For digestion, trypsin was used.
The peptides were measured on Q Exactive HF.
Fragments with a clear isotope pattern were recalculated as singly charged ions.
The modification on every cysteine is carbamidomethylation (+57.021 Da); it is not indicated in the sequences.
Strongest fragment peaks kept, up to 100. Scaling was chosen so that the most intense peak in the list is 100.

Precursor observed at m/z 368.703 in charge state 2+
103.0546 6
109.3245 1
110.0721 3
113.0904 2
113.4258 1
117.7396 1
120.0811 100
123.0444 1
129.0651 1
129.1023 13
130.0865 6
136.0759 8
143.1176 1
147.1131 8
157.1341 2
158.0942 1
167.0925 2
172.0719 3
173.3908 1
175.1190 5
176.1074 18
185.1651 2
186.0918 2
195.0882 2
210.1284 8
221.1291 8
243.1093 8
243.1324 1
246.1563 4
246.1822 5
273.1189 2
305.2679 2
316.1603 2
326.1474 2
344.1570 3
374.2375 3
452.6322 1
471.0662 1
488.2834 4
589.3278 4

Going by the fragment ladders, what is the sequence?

The 2+ precursor ion, m/z 368.703, has neutral mass 735.391 Da.

y-ion series, C-terminus onward, starting at 19.018 (water plus a proton):
y1 147.1131: +128.0953 = K
y2 246.1822: +99.0691 = V
y? 374.2375: +128.0553 = a gap consistent with Q, or A + G
y? 488.2834: +114.0459 = N
y? 589.3278: +101.0444 = T
MH+ minus the last y ion: 147.07 = F

Sequence with mass gaps: FTN[gap 128.0553]VK.

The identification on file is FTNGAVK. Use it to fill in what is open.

- GA: calculated 128.059, observed 128.0553
Total: 735.392 Da calculated, 735.391 Da from the precursor.

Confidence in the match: probable, 95%
Peak annotations:
147.1131	y(1)
246.1822	y(2)
374.2375	y(4)
488.2834	y(5)
589.3278	y(6)
129.1023	y(1)-H2O
130.0865	y(1)-NH3
221.1291	a(2)
129.0651	internal-GA
172.0719	internal-NG
243.1093	internal-NGA
273.1189	internal-TNG
344.1570	internal-TNGA
120.0811	imm(F)